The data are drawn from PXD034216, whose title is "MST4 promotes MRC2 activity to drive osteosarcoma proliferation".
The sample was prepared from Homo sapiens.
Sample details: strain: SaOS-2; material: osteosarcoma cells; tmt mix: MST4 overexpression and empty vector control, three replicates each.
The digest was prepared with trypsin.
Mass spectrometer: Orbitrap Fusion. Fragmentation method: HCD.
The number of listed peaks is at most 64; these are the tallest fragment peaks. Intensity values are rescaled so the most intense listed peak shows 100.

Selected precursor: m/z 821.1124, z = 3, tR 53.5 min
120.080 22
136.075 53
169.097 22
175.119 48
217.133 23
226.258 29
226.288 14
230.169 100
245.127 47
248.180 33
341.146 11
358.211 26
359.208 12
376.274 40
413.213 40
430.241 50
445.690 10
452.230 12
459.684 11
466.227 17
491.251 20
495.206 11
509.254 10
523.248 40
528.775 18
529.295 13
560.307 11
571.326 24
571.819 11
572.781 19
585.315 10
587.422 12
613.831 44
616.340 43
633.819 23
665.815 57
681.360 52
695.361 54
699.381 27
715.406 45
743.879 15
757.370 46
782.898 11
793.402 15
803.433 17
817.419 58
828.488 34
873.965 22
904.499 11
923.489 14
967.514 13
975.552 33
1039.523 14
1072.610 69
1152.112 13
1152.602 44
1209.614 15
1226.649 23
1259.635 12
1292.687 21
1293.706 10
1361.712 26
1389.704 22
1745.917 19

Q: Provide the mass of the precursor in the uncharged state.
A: 2460.315 Da, from (m/z − 1.00728) × 3.

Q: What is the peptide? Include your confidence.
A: (tmt)-GLC(cam)RPENIGYPFLVSVPASR [0.99]

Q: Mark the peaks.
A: 175.119 y1 +R; 430.241 y4 +PAS; 616.340 y6 +SV; 715.406 y7 +V; 358.211 y7++; 828.488 y8 +L; 975.552 y9 +F; 1072.610 y10 +P; 1292.687 y12 +GY; 1745.917 y16; 560.307 b3 +(tmt)-GLC(cam); 528.775 b7++; 585.315 b8++ +I; 1226.649 b9 +G; 613.831 b9++; 1389.704 b10 +Y; 695.361 b10++; 743.879 b11++ +P; 817.419 b12++ +F; 873.965 b13++ +L; 923.489 b14++ +V; 245.127 y2-NH3; 413.213 y4-NH3; 699.381 b4-NH3; 1039.523 b7-NH3; 1152.602 b8-NH3; 1209.614 b9-NH3; 1361.712 a10; 169.097 internal-PA; 341.146 internal-PEN; 120.080 imm(F); 136.075 imm(Y); 230.169 whole tag

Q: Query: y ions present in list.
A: y1, y4, y6, y7, y8, y9, y10, y12 and y16.

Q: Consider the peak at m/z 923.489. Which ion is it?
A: That's b14++ at m/z 923.489, in other words the first 14 residues (GLCRPENIGYPFLV), charge 2+.

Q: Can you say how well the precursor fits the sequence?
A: Against the calculated m/z of 821.1123, the error is +0.1 ppm.

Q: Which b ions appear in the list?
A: b3, b7, b8, b9, b10, b11, b12, b13 and b14.